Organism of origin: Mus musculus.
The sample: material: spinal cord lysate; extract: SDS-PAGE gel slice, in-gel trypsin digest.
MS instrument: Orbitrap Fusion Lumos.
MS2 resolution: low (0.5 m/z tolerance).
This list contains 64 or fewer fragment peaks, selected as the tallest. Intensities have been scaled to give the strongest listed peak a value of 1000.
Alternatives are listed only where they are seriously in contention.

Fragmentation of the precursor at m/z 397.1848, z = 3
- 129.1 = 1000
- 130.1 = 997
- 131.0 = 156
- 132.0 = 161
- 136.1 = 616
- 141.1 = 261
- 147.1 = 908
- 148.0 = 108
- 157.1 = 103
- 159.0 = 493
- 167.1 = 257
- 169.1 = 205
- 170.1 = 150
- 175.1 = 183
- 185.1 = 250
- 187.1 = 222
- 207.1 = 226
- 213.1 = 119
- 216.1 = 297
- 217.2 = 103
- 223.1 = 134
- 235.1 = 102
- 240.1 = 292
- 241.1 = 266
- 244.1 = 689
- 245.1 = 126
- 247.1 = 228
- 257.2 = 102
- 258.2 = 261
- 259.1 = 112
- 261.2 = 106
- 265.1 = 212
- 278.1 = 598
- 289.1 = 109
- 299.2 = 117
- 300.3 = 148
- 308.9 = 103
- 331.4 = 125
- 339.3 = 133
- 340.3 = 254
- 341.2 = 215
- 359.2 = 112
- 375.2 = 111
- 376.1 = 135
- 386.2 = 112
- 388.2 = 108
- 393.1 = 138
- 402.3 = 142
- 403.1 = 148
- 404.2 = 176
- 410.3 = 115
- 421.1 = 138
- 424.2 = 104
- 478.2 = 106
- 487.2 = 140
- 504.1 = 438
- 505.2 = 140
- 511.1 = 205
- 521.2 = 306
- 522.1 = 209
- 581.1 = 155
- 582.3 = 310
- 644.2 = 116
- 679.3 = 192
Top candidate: KEYTM[Oxidation]GWMK (almost certain, 99%)
Calculated monoisotopic mass: 1188.5308 Da; Precursor error: +1.5 ppm; Intensity explained: 33%; Protein's organism: Mus musculus; Residues the ladder does not order: K1-E2, T4-M5, G6-W7
Explained peaks:
- 129.1 = 1000 [y1-H2O]
- 130.1 = 997 [?]
- 131.0 = 156 [?]
- 132.0 = 161 [?]
- 136.1 = 616 [Y immonium]
- 141.1 = 261 [?]
- 147.1 = 908 [y1]
- 148.0 = 108 [?]
- 157.1 = 103 [?]
- 159.0 = 493 [W immonium]
- 167.1 = 257 [?]
- 169.1 = 205 [?]
- 170.1 = 150 [?]
- 175.1 = 183 [?]
- 185.1 = 250 [?]
- 187.1 = 222 [?]
- 207.1 = 226 [?]
- 213.1 = 119 [?]
- 216.1 = 297 [?]
- 217.2 = 103 [?]
- 223.1 = 134 [?]
- 235.1 = 102 [?]
- 240.1 = 292 [b2-H2O]
- 241.1 = 266 [?]
- 244.1 = 689 [?]
- 245.1 = 126 [?]
- 247.1 = 228 [?]
- 257.2 = 102 [?]
- 258.2 = 261 [b2]
- 259.1 = 112 [?]
- 261.2 = 106 [y4++]
- 265.1 = 212 [?]
- 278.1 = 598 [y2]
- 289.1 = 109 [?]
- 299.2 = 117 [?]
- 300.3 = 148 [?]
- 308.9 = 103 [?]
- 331.4 = 125 [?]
- 339.3 = 133 [?]
- 340.3 = 254 [?]
- 341.2 = 215 [?]
- 359.2 = 112 [?]
- 375.2 = 111 [?]
- 376.1 = 135 [?]
- 386.2 = 112 [?]
- 388.2 = 108 [?]
- 393.1 = 138 [a3]
- 402.3 = 142 [?]
- 403.1 = 148 [b3-H2O]
- 404.2 = 176 [?]
- 410.3 = 115 [?]
- 421.1 = 138 [b3]
- 424.2 = 104 [?]
- 478.2 = 106 [?]
- 487.2 = 140 [?]
- 504.1 = 438 [?]
- 505.2 = 140 [?]
- 511.1 = 205 [?]
- 521.2 = 306 [y4]
- 522.1 = 209 [?]
- 581.1 = 155 [?]
- 582.3 = 310 [?]
- 644.2 = 116 [?]
- 679.3 = 192 [?]